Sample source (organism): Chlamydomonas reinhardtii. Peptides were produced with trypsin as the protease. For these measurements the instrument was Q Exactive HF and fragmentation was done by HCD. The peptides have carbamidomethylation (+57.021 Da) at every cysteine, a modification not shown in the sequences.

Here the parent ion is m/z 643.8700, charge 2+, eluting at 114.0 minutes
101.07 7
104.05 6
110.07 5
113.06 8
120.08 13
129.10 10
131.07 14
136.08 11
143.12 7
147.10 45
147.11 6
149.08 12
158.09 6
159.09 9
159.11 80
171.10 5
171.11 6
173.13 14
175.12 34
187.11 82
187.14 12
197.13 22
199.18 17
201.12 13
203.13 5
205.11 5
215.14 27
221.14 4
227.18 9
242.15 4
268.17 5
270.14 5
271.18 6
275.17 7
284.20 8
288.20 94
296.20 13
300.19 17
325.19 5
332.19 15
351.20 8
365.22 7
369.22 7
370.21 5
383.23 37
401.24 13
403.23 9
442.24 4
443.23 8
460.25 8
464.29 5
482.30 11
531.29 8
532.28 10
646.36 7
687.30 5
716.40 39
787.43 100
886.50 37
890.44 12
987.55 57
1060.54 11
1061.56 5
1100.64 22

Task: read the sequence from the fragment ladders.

The precursor m/z of 643.8700 at charge 2+ translates to a neutral mass of 1285.725 Da.

From the C-terminus, the y series, with water plus one proton (19.018) as its origin:
y1 175.12: +156.10 = R
y2 288.20: +113.08 = L/I
y3 403.23: +115.03 = D
y4 532.28: +129.05 = E
y6 716.40: +184.12 = a gap (could be A + L/I, in either order)
y7 787.43: +71.03 = A
y8 886.50: +99.07 = V
y9 987.55: +101.05 = T
y10 1100.64: +113.09 = L/I
Delta mass, final y ion to intact peptide (MH+): 186.09 = a gap (could be W, or S + V, in either order)

With a proton (1.007) as the starting point, the b ladder from the N-terminus reads:
b2 187.11: +186.10 = a gap (could be S + V, in either order)
b3 300.19: +113.08 = L/I
b4 401.24: +101.05 = T

Reading, N- to C-terminus: <186.10>LTVA<184.12>EDLR (unresolved stretches are given as masses). Leu and Ile weigh the same, so both are written L.

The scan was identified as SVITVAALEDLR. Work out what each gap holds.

SV weighs 186.100, for the gap of 186.10.
AL weighs 184.121, for the gap of 184.12.
Calculated mass 1285.724 Da; observed 1285.725 Da.

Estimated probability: 99%
Fragment matches: 143.12 (int(VA-CO)) | 158.09 (y1-NH3) | 159.11 (a2) | 171.11 (int(VA)) | 173.13 (int(TV-CO)) | 175.12 (y1) | 187.11 (b2) | 187.14 (int(IT-CO)) | 197.13 (int(IT-H2O)) | 201.12 (int(TV)) | 215.14 (int(IT)) | 242.15 (int(VAA)) | 271.18 (y2-NH3) | 288.20 (y2) | 300.19 (b3) | 383.23 (b4-H2O) | 401.24 (b4) | 403.23 (y3) | 482.30 (b5-H2O) | 532.28 (y4) | 716.40 (y6) | 787.43 (y7) | 886.50 (y8) | 987.55 (y9) | 1100.64 (y10)